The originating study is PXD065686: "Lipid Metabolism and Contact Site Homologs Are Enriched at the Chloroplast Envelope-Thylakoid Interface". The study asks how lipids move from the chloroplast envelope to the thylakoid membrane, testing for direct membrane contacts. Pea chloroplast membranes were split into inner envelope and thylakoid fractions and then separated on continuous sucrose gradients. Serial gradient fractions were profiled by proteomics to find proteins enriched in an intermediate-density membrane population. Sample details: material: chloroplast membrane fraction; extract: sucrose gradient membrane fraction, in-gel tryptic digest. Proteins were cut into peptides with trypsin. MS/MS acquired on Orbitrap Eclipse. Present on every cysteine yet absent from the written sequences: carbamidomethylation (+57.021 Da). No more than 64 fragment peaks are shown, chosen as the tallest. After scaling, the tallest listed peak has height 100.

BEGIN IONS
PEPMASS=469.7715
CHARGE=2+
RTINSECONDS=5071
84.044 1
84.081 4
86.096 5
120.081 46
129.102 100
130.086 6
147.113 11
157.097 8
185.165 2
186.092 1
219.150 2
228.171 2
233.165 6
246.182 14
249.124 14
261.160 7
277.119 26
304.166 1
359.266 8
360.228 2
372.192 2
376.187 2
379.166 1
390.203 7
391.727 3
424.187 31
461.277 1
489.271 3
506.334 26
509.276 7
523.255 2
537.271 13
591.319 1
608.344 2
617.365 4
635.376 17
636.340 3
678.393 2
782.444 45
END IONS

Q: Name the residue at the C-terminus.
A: Residue: lysine (K).

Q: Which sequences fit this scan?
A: GVFEFLVK (0.99)

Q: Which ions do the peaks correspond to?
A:
y1+: 147.113
y2+: 246.182
y3+: 359.266
y4+: 506.334
y5+: 635.376
y6+: 782.444
y6++: 391.727
b2+: 157.097
b3+: 304.166
y1-NH3+: 130.086
y2-H2O+: 228.171
y5-H2O+: 617.365
a2+: 129.102
int. FL-CO: 233.165
int. FE-CO: 249.124
int. FL: 261.160
int. FE: 277.119
int. FLV: 360.228
int. EFL-H2O: 372.192
int. VFE: 376.187
int. EFL: 390.203
int. FEF: 424.187
int. EFLV: 489.271
int. VFEF: 523.255
int. FEFL: 537.271
imm. E-H2O: 84.044
imm. K-NH3: 84.081
imm. L/I: 86.096
imm. F: 120.081

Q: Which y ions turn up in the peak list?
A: y1, y2, y3, y4, y5 and y6.

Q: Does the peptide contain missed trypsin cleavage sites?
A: No missed sites.

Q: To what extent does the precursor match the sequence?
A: From the calculated m/z, 469.7709, an error of +1.2 ppm follows.

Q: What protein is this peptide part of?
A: FAD-binding FR-type domain-containing protein (KIW84_065957, A0A9D5AAH0, Pisum sativum), residues 125 to 132.